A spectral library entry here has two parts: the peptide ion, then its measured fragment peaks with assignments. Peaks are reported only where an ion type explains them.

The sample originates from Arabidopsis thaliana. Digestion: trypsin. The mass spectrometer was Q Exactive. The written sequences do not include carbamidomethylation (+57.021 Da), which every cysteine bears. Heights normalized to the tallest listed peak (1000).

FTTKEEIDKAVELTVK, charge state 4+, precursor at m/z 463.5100
peak 460.318 / 311 (y4);
peak 534.973 / 470 (y14+++);
peak 568.654 / 857 (y15+++);
peak 589.354 / 584 (y5);
peak 687.384 / 730 (y12++);
peak 688.431 / 757 (y6);
peak 751.432 / 879 (y13++);
peak 759.466 / 1000 (y7)
P(correct): 99%

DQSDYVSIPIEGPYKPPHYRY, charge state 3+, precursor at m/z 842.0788
peak 446.151 / 42 (b4);
peak 639.325 / 90 (y10++);
peak 703.845 / 42 (y11++);
peak 735.359 / 29 (y5);
peak 808.917 / 910 (y13++);
peak 832.414 / 441 (y6);
peak 865.458 / 111 (y14++);
peak 908.974 / 309 (y15++);
peak 958.507 / 219 (y16++);
peak 1040.043 / 137 (y17++);
peak 1141.067 / 199 (y19++);
peak 1220.635 / 112 (y9);
peak 1277.645 / 331 (y10);
peak 1406.683 / 174 (y11);
peak 1616.827 / 1000 (y13)
P(correct): 99%